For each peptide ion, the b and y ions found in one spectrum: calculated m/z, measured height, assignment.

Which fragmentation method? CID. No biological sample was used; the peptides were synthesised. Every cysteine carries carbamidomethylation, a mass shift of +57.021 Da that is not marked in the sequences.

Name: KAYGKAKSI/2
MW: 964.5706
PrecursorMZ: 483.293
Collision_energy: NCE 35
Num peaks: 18
200.139 9 b2
219.134 28 y2
310.182 6 b6^2
347.229 6 y3
363.203 9 b3
374.229 81 b7^2
383.727 19 y7^2
417.745 88 b8^2
418.266 100 y4
419.245 22 y8^2
420.224 12 b4
546.361 6 y5
548.319 16 b5
603.382 25 y6
619.356 19 b6
747.451 31 b7
766.446 62 y7
837.483 75 y8

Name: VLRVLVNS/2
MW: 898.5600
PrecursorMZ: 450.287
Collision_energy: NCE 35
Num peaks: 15
213.160 16 b2
220.093 35 y2
319.161 27 y3
340.745 10 b6^2
344.211 2 y6^2
369.261 16 b3
397.766 83 b7^2
400.753 2 y7^2
432.245 25 y4
468.329 8 b4
531.314 6 y5
581.413 60 b5
680.482 100 b6
687.415 21 y6
794.525 13 b7

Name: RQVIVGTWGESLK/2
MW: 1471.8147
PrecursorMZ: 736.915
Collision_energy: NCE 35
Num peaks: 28
260.197 12 y2
285.167 5 b2
347.229 43 y3
384.235 14 b3
476.271 7 y4
497.319 45 b4
499.283 5 b9^2
533.293 31 y5
545.301 5 y10^2
563.804 5 b10^2
596.388 88 b5
607.320 12 b11^2
653.409 19 b6
658.864 7 y12^2
663.862 5 b12^2
719.372 93 y6
754.457 52 b7
820.420 10 y7
877.441 55 y8
940.536 71 b8
976.510 33 y9
997.558 29 b9
1089.594 17 y10
1126.600 100 b10
1188.662 12 y11
1213.632 55 b11
1316.721 19 y12
1326.716 74 b12

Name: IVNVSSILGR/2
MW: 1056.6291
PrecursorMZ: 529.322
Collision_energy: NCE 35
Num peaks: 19
175.119 1 y1
213.160 21 b2
232.140 18 y2
327.203 20 b3
345.224 18 y3
423.246 7 y8^2
426.271 36 b4
458.309 12 y4
472.780 3 y9^2
513.303 12 b5
545.341 24 y5
600.335 5 b6
632.373 90 y6
713.419 8 b7
731.441 19 y7
826.503 19 b8
845.484 100 y8
883.525 2 b9
944.552 3 y9

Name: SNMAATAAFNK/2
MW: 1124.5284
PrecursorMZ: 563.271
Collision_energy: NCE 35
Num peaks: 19
202.082 31 b2
261.156 12 y2
333.123 36 b3
404.160 39 b4
408.224 35 y3
462.734 16 y9^2
475.197 36 b5
479.261 47 y4
519.755 4 y10^2
550.298 41 y5
576.245 13 b6
647.282 17 b7
651.346 80 y6
718.319 20 b8
722.383 100 y7
793.420 96 y8
865.387 13 b9
924.461 50 y9
979.430 9 b10

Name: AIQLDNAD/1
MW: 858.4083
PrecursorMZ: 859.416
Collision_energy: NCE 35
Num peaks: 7
313.187 6 b3
426.271 6 b4
541.298 13 b5
547.236 13 y5
655.341 22 b6
675.294 23 y6
726.378 100 b7

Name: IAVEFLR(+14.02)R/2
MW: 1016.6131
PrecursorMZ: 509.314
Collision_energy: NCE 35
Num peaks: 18
175.119 60 y1
185.128 41 b2
284.197 11 b3
303.198 87 y4^2
345.236 6 y2
367.719 17 y5^2
413.239 11 b4
417.253 44 y6^2
422.258 3 b7^2
452.772 52 y7^2
458.320 11 y3
560.308 13 b5
605.388 24 y4
673.392 10 b6
734.431 13 y5
833.499 8 y6
843.509 100 b7
904.536 2 y7

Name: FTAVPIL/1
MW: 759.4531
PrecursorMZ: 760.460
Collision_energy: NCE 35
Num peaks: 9
245.186 1 y2
320.160 3 b3
342.239 100 y3
419.229 13 b4
441.307 5 y4
512.344 2 y5
516.282 2 b5
613.392 2 y6
629.366 18 b6

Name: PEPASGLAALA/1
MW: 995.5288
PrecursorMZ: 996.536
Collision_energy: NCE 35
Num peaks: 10
324.155 1 b3
395.193 4 b4
482.225 3 b5
539.246 2 b6
602.351 2 y7
652.330 11 b7
723.367 22 b8
770.441 34 y9
794.404 58 b9
907.488 100 b10

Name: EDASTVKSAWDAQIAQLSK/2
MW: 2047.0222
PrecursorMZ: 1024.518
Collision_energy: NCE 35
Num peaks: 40
347.229 4 y3
475.287 6 y4
487.269 1 y9^2
504.194 1 b5
546.325 17 y5
603.262 8 b6
631.288 1 b12^2
659.409 16 y6
695.318 3 b13^2
723.391 10 y13^2
731.357 5 b7
751.860 2 b14^2
772.925 7 y14^2
787.467 11 y7
818.389 8 b8
823.449 5 y15^2
851.408 3 b16^2
858.504 58 y8
866.965 10 y16^2
889.426 14 b9
902.484 78 y17^2
907.950 6 b17^2
951.466 5 b18^2
959.997 18 y18^2
973.531 28 y9
1075.505 7 b10
1159.611 44 y10
1190.532 34 b11
1230.648 34 y11
1261.570 4 b12
1317.680 100 y12
1389.628 8 b13
1445.775 55 y13
1502.712 10 b14
1544.843 9 y14
1573.749 8 b15
1645.891 3 y15
1701.808 7 b16
1814.892 6 b17
1901.924 2 b18

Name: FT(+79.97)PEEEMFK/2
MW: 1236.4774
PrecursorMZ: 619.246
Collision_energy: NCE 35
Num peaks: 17
277.636 1 y4^2
294.181 18 y2
329.090 32 b2
342.157 1 y5^2
425.222 5 y3
426.142 2 b3
455.205 24 y7^2
545.712 5 y8^2
554.264 12 y4
555.185 10 b4
683.307 4 y5
684.228 2 b5
812.349 6 y6
813.270 4 b6
909.402 100 y7
1090.416 4 y8
1091.379 4 b8

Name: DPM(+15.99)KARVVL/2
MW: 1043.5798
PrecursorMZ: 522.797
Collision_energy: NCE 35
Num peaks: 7
407.716 4 b7^2
416.757 8 y7^2
457.250 21 b8^2
465.284 100 y8^2
486.340 2 y4
557.377 5 y5
685.472 5 y6

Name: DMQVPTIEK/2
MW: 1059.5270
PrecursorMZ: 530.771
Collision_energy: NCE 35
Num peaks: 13
247.075 14 b2
276.155 3 y2
294.174 3 y5^2
375.133 33 b3
407.737 32 y7^2
473.257 4 y8^2
474.202 54 b4
490.287 1 y4
587.340 100 y5
686.408 53 y6
785.386 3 b7
814.467 47 y7
914.429 4 b8